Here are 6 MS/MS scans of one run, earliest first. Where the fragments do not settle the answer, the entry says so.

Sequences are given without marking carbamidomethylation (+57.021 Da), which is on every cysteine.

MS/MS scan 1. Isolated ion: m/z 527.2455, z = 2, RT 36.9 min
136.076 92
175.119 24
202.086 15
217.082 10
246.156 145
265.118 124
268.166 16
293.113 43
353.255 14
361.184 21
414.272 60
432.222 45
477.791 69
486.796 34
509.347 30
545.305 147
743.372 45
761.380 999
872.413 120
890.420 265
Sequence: YESELADAR (99%)
Calculated monoisotopic mass: 1052.4775 Da
Explained intensity: 90%
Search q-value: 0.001
Neutral mass: 1052.476 Da
Labelled peaks: 136.076 imm Y; 175.119 y1; 217.082 int(ES); 246.156 y2; 265.118 a2; 293.113 b2; 361.184 y3; 432.222 y4; 545.305 y5; 743.372 y7-18; 761.380 y7; 872.413 y8-18; 890.420 y8

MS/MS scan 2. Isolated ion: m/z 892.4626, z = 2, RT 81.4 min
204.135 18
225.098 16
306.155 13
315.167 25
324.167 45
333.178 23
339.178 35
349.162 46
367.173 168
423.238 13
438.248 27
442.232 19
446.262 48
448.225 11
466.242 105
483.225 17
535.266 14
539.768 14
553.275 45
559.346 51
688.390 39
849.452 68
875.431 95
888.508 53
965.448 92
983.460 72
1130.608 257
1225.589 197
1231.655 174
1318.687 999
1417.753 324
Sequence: [Carbamyl]-VSHVSTGGGASLELLEGK (85%); else anything else (15%)
Calculated monoisotopic mass: 1782.9112 Da
Explained intensity: 93%
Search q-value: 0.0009
Neutral mass: 1782.911 Da
Labelled peaks: 204.135 y2; 225.098 int(SH); 306.155 int(SHV-18); 315.167 y3-18; 324.167 int(SHV); 333.178 y3; 339.178 a3; 349.162 b3-18; 367.173 b3; 438.248 a4; 446.262 y4; 466.242 b4; 483.225 b11-18(2+); 535.266 b5-18; 539.768 b12-18(2+); 553.275 b5; 559.346 y5; 688.390 y6; 888.508 y8; 965.448 b11-18; 983.460 b11; 1130.608 y12; 1225.589 b13; 1231.655 y13; 1318.687 y14; 1417.753 y15

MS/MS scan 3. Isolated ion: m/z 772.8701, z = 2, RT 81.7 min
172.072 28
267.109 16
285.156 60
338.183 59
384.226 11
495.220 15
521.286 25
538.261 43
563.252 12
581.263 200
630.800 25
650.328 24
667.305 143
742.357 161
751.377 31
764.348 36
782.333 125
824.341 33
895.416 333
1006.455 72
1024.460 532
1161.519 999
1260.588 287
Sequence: [Carbamyl]-QLVHELDEAEYR (85%); else anything else (15%)
Calculated monoisotopic mass: 1543.7267 Da
Explained intensity: 92%
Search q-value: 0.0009
Neutral mass: 1543.726 Da
Labelled peaks: 172.072 b1; 267.109 int(HE); 285.156 b2; 338.183 y2; 384.226 b3; 495.220 int(HELD); 521.286 b4; 538.261 y4; 581.263 y9(2+); 630.800 y10(2+); 650.328 b5; 667.305 y5; 782.333 y6; 895.416 y7; 1006.455 y8-18; 1024.460 y8; 1161.519 y9; 1260.588 y10

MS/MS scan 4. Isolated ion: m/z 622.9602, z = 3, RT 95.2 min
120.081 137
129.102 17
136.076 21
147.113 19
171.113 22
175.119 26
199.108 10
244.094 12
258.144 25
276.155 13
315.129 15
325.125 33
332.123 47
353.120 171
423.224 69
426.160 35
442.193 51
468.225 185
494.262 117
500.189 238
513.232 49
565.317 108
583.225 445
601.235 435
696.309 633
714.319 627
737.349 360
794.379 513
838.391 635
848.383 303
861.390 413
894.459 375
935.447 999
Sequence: [Carbamyl]-DGHFTLFAPTNEAFEK (90%)
Calculated monoisotopic mass: 1865.8584 Da
Explained intensity: 80%
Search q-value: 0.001
Neutral mass: 1865.859 Da
Labelled peaks: 120.081 imm F; 129.102 y1-18; 147.113 y1; 171.113 int(PT-28); 199.108 int(PT); 244.094 int(NE); 258.144 y2-18; 276.155 y2; 315.129 int(NEA); 325.125 a3; 353.120 b3; 423.224 y3; 442.193 int(PTNE); 468.225 y8(2+); 494.262 y4; 500.189 b4; 513.232 int(PTNEA); 583.225 b5-18; 601.235 b5; 696.309 b6-18; 714.319 b6; 737.349 y6; 838.391 y7; 861.390 b7; 935.447 y8

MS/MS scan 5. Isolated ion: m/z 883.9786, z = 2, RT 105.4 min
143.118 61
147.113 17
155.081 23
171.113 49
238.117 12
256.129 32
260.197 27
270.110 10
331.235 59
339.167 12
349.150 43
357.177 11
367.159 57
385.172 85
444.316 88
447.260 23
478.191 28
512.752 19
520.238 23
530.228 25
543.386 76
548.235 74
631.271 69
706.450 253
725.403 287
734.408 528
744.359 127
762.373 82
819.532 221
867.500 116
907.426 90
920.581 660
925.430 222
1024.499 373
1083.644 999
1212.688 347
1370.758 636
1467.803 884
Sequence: GLEPGTEYTIYVIALK (99%)
Calculated monoisotopic mass: 1765.9502 Da
Explained intensity: 81%
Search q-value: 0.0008
Neutral mass: 1765.943 Da
Labelled peaks: 143.118 a2; 147.113 y1; 155.081 int(PG); 171.113 b2; 238.117 int(PGT-18); 256.129 int(PGT); 260.197 y2; 331.235 y3; 385.172 int(EPGT); 444.316 y4; 447.260 int(YVIA); 543.386 y5; 548.235 int(PGTEY); 706.450 y6; 725.403 y13-18(2+); 734.408 y13(2+); 819.532 y7; 920.581 y8; 1083.644 y9; 1212.688 y10; 1370.758 y12; 1467.803 y13

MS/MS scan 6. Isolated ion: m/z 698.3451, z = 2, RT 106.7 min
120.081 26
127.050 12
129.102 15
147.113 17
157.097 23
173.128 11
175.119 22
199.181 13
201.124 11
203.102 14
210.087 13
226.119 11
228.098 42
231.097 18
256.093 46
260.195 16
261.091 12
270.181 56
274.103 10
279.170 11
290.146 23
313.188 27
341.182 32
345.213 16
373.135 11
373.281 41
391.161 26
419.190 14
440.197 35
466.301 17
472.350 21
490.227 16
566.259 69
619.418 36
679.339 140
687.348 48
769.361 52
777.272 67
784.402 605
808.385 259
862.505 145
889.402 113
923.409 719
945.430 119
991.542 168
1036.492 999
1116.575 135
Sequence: [Carbamyl]-TEMENEFVLIK (40%); else anything else (60%)
Neutral mass: 1394.676 Da
Labelled peaks: 120.081 imm F; 129.102 y1-18; 147.113 y1; 256.093 b2-18; 260.195 y2; 274.103 b2; 373.281 y3; 472.350 y4; 619.418 y5; 777.272 b6; 862.505 y7; 991.542 y8

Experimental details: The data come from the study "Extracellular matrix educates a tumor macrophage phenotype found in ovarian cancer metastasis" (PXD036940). Taxon: Homo sapiens. Sample conditions: clinical group: ovarian cancer metastasis; extract: ECM enrichment, urea solubilization, trypsin digest. The proteins were cleaved with trypsin. Instrument for these spectra: Q Exactive.